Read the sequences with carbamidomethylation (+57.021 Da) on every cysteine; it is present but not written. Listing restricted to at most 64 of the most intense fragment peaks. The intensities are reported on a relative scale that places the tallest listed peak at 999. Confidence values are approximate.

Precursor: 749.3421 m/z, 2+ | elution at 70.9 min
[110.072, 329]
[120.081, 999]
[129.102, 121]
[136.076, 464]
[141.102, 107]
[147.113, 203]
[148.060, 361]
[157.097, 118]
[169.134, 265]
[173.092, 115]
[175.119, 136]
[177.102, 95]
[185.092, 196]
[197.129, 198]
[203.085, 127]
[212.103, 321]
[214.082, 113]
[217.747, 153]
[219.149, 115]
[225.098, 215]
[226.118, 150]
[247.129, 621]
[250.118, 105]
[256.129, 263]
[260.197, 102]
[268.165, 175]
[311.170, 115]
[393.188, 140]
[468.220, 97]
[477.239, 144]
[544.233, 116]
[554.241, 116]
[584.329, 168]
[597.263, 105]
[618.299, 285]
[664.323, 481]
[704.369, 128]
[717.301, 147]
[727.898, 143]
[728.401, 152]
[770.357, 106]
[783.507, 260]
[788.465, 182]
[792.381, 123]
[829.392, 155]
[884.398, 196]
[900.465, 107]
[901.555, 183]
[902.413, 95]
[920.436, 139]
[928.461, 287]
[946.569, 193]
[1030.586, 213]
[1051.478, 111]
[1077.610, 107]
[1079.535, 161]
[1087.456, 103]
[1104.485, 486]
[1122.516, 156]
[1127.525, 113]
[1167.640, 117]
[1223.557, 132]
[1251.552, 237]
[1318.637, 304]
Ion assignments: y1 148.060, y2 247.129, b7 770.357, b8 884.398, b10 1104.485, b11 1251.552, b10-NH3 1087.456, b10-NH3^2 544.233, a2 250.118, a11 1223.557, immonium H 110.072, immonium F 120.081, immonium Y 136.076
Assignment: NYQHGGLNYGFVE
Assignment confidence: 80%
Neutral mass: 1496.670 Da

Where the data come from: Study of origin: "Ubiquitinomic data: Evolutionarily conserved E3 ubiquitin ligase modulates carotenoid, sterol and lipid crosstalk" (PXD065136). Organism of origin: Phaffia rhodozyma. Recorded for this sample: strain: CBS 6938; genotype: wild type; material: cells; time: 12 h culture; extract: K-ε-GG ubiquitin remnant peptide enrichment. Cleaved with trypsin. MS2 spectra: HCD, acquired on Q Exactive HF-X.